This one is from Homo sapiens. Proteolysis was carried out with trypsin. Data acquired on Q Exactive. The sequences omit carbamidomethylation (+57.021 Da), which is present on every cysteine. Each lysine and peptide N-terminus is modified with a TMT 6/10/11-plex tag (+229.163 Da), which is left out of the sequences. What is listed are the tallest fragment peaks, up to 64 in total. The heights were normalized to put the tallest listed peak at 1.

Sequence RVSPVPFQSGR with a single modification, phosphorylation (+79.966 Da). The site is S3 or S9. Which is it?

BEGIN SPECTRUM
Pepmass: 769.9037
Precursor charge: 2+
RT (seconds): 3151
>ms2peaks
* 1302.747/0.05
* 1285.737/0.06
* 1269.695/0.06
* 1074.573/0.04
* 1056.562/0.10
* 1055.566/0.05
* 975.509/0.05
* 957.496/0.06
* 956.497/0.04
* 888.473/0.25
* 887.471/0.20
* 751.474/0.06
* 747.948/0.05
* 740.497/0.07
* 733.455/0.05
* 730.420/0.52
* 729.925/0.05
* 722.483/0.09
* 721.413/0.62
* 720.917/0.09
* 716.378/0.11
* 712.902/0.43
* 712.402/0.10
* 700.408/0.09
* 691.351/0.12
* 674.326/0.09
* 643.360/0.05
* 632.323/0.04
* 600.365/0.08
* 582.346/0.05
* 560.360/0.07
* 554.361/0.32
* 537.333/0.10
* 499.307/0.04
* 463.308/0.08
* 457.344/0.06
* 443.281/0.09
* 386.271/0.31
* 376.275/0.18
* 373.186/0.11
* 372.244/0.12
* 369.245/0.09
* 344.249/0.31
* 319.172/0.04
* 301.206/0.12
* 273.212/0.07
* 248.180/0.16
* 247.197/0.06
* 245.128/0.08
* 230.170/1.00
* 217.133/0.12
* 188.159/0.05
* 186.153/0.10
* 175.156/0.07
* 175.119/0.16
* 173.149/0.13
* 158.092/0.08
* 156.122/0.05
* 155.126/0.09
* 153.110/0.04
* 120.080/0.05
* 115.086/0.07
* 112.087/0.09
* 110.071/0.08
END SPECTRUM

Looking at y3 at 319.172, y6 at 691.351 and y8 at 887.471, the match is with S3, not with S9. Site: S3. Peptide: RVS[+79.9663]PVPFQSGR.

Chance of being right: 0.99
Labelled peaks: 230.170 whole tag; 554.361 b3-H3PO4; 386.271 b1; 887.471 y8; 175.119 y1; 691.351 y6; 373.186 internal PFQ; 720.917 precursor-H3PO4^2; 674.326 y6-NH3; 112.087 imm. R-NH3; 158.092 y1-NH3; 457.344 a2; 120.080 imm. F; 1055.566 y10-H3PO4; 956.497 y9-H3PO4; 1074.573 b7-H2O; 319.172 y3